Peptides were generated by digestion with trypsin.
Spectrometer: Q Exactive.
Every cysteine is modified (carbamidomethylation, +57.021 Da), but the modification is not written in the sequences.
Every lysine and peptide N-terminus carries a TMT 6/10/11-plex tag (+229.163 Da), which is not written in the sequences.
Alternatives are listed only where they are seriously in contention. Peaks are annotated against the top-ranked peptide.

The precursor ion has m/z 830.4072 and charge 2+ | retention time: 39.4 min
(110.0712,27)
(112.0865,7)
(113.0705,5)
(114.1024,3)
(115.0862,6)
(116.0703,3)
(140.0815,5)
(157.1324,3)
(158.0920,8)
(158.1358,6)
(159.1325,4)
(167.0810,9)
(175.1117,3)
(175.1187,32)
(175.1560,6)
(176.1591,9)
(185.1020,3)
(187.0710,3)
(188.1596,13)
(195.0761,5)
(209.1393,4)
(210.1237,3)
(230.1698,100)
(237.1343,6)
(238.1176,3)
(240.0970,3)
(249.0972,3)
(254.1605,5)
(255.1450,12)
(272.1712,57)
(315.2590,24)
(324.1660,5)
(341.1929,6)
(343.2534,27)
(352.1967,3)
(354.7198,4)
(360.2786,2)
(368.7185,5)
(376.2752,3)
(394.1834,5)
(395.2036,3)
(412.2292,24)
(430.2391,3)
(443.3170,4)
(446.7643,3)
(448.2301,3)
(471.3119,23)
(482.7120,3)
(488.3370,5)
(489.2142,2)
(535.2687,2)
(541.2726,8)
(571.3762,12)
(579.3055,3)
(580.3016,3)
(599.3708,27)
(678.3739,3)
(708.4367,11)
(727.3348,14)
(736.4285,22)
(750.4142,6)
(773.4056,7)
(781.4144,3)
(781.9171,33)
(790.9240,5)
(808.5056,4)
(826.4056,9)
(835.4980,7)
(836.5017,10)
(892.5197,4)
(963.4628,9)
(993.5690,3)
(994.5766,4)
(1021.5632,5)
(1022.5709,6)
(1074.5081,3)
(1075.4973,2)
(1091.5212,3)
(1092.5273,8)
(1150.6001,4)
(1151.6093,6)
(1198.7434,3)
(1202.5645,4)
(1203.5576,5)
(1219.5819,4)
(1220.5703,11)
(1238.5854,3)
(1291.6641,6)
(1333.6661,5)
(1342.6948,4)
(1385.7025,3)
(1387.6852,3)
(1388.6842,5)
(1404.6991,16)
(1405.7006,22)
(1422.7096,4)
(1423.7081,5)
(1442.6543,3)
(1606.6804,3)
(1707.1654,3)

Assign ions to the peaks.
230.1698 intact tag | 272.1712 y2 | 175.1187 y1 | 599.3708 b3 | 343.2534 b1 | 110.0712 H immonium | 412.2292 y4-H3PO4 | 315.2590 a1 | 471.3119 b2 | 736.4285 b4 | 727.3348 y7-H3PO4 | 255.1450 y2-NH3 | 571.3762 a3 | 708.4367 a4 | 826.4056 y8-H3PO4 | 963.4628 y9-H3PO4 | 541.2726 y5-H3PO4 | 158.0920 y1-NH3 | 112.0865 R-NH3 immonium | 835.4980 b5 | 237.1343 internal-HV | 1022.5709 b7 13C | 341.1929 y3-H3PO4 | 1021.5632 b7 | 394.1834 internal-QQH | 254.1605 y2-H2O | 1219.5819 y11-H3PO4 | 443.3170 a2 | 892.5197 b6 | 1150.6001 b8 | 209.1393 internal-HV-CO | 1091.5212 y10-H3PO4 | 187.0710 internal-GE | 993.5690 a7 | 446.7643 b6++ | 781.4144 precursor-H3PO4++

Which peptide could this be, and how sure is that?
IQQHVGEEAS[Phospho]PR [99%]